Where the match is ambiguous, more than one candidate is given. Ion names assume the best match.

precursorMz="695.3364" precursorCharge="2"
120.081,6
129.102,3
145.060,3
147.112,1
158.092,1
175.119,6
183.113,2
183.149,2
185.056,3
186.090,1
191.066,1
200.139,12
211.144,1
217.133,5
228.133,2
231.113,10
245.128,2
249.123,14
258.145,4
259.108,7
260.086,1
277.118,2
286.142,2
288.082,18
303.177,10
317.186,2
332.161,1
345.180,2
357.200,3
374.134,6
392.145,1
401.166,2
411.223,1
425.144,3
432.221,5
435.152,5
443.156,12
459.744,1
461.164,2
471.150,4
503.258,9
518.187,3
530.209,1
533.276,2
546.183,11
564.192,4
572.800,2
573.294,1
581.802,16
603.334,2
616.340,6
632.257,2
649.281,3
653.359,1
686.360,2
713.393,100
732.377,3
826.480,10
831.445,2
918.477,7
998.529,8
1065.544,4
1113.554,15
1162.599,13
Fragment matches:
- 120.08: Imm-F
- 158.09: y1-NH3
- 175.12: y1
- 183.15: internal-LP-CO
- 211.14: internal-LP
- 249.12: a2
- 258.15: internal-D[+57.0215]L-CO
- 259.11: b2-H2O
- 260.09: internal-DD[+57.0215]-CO
- 277.12: b2
- 286.14: internal-D[+57.0215]L
- 288.08: internal-DD[+57.0215]
- 303.18: y2
- 357.20: y6++
- 374.13: b3-H2O
- 392.15: b3
- 401.17: internal-DD[+57.0215]L
- 411.22: internal-PLAE
- 432.22: y3
- 435.15: internal-FDD[+57.0215]
- 503.26: y4
- 546.18: b4-H2O
- 564.19: b4
- 616.34: y5
- 713.39: y6
- 826.48: y7
- 998.53: y8
- 1113.55: y9
Plausible peptides:
* EFDD[+57.0215]LPLAEQR [probable, 90%]
Mods: carbamidomethylation on D4; Mass error: +0.7 ppm; Matched intensity: 65%; Backbone bonds with an ion: 9 of 10; Species: Mus musculus; Neutral mass: 1388.658 Da

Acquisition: Material from Mus musculus was analysed. The sample: genotype: wild type; material: skeletal muscle; extract: integral membrane fraction (carbonate-extracted); time: adult. Enzyme: trypsin.